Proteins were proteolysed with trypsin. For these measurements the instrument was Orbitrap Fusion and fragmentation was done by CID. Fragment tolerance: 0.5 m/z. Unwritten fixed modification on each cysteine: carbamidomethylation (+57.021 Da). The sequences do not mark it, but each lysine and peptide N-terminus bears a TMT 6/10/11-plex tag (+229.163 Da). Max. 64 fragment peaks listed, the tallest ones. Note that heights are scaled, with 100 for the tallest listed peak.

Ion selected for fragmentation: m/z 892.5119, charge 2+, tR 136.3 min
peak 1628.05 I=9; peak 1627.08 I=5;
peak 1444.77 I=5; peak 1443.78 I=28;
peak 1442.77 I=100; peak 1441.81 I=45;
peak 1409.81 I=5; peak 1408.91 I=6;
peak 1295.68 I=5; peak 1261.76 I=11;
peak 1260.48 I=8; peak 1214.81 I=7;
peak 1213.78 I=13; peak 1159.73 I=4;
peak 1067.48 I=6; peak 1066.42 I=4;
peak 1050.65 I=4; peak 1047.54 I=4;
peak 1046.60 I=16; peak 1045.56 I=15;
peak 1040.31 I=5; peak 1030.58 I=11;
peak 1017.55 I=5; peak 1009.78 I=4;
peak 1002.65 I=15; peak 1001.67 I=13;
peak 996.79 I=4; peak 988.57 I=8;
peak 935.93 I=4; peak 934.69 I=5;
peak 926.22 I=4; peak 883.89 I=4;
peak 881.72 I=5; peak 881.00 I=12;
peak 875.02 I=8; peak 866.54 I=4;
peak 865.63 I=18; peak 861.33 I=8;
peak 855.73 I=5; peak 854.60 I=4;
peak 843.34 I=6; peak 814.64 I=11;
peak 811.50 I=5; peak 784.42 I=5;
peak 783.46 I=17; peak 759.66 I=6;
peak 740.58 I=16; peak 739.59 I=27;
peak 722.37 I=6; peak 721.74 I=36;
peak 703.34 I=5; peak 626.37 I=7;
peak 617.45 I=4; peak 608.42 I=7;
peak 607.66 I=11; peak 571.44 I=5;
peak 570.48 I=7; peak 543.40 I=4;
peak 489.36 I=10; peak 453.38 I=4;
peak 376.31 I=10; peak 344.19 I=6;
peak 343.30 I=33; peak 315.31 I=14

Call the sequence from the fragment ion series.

With a charge of 2+, the precursor at m/z 892.5119 amounts to 1783.009 Da as a neutral molecule.

We read the y series from the C-terminus, starting from water plus a proton (19.018):
y1 376.31: +357.29 = K(+229.16)
y2 489.36: +113.05 = L/I
y3 626.37: +137.01 = H
y4 739.59: +113.22 = L/I
y5 854.60: +115.01 = D
y6 1001.67: +147.07 = F
y8 1213.78: +212.11 = a gap (could be D + P, or L/I + V, in either order)
y10 1441.81: +228.03 = a gap (could be D + L/I, or E + V, or M + P, or N + N, in either order)
The whole peptide (MH+) lies 342.21 above the last y ion, matching L/I with the terminal +229.16

b ladder from the N-terminus, baseline proton = 1.007:
b1 343.30: +342.29 = L/I with the terminal +229.16
b? 783.46: +440.16 = a gap that this step does not resolve
b? 1045.56: +262.10 = a gap (could be D + F, or D + M(+15.99), or M + M, or V + Y, in either order)
b? 1295.68: +250.12 = a gap (could be H + L/I, or S + Y, in either order)
b? 1408.91: +113.23 = L/I
How far from the last b ion to MH+ minus water? 357.10 = K(+229.16)

Together the steps give L<gap 228.03><gap 212.11>FDLHLK, with each open stretch written as its mass. Mass does not tell L from I, so L stands for either.

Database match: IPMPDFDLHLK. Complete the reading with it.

The gap of 228.03 is PM, calculated 228.093.
The gap of 212.11 is PD, calculated 212.080.
Calculated mass 1783.011 Da; observed 1783.009 Da.

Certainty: secure, 99%
Annotated peaks:
y1: 376.31
y2: 489.36
y3: 626.37
y4: 739.59
y5: 854.60
y6: 1001.67
y8: 1213.78
y8^2: 607.66
y10: 1441.81
y10^2: 721.74
b1: 343.30
b5: 783.46
b7: 1045.56
b9: 1295.68
b10: 1408.91
a1: 315.31
a3: 543.40
a7: 1017.55
y4 iso1: 740.58
b5 iso1: 784.42
y8 iso1: 1214.81
b10 iso1: 1409.81